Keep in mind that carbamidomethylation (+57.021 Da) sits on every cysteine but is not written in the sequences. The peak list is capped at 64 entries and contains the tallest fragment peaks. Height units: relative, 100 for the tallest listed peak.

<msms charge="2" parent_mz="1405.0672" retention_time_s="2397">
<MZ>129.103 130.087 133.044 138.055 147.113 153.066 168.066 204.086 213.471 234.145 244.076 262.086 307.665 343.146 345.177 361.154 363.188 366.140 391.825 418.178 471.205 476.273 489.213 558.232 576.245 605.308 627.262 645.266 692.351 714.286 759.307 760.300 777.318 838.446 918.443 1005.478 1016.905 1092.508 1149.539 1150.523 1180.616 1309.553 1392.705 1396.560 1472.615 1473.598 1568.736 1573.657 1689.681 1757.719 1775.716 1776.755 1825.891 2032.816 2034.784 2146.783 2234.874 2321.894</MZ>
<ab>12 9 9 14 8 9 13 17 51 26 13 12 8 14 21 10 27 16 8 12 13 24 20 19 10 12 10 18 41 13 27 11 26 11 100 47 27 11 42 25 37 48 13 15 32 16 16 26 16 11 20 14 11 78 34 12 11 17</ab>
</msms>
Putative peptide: CTVGASSNPCSDTYCGSSPESEIESK
P(correct): 99%
Elemental formula: C110H173N31O49S3
Monoisotopic mass: 2808.1161 Da
Error: +1.3 ppm
Intensity explained: 69%
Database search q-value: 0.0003
Protein match: Carboxypeptidase B (cpb1, F1QJN9)
Taxon: Danio rerio
Observed mass: 2808.120 Da
Specificity: one end was not made by the enzyme
Residues whose order the peaks leave open: C1-T2, S7-N8, P9-C10, S11-D12, P19-E20
Matched peaks: 147.113 (y(1)) | 234.145 (y(2)) | 363.188 (y(3)) | 476.273 (y(4)) | 605.308 (y(5)) | 692.351 (y(6)) | 918.443 (y(8)) | 1005.478 (y(9)) | 1092.508 (y(10)) | 1149.539 (y(11)) | 1309.553 (y(12)) | 1472.615 (y(13)) | 1573.657 (y(14)) | 1775.716 (y(16)) | 2032.816 (y(18)) | 1016.905 (y(18)^2) | 262.086 (b(2)) | 361.154 (b(3)) | 418.178 (b(4)) | 489.213 (b(5)) | 576.245 (b(6)) | 777.318 (b(8)) | 129.103 (y(1)-H2O) | 130.087 (y(1)-NH3) | 345.177 (y(3)-H2O) | 1757.719 (y(16)-H2O) | 244.076 (b(2)-H2O) | 343.146 (b(3)-H2O) | 471.205 (b(5)-H2O) | 558.232 (b(6)-H2O) | 645.266 (b(7)-H2O) | 759.307 (b(8)-H2O) | 760.300 (b(8)-NH3) | 133.044 (a(1)) | 1396.560 (p-NH3^2)

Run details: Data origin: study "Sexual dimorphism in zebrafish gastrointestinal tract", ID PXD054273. Sample: Danio rerio. Recorded for this sample: material: gastrointestinal tract. Protein digestion was performed with trypsin. The spectra come from Q Exactive HF, and fragmentation was by HCD.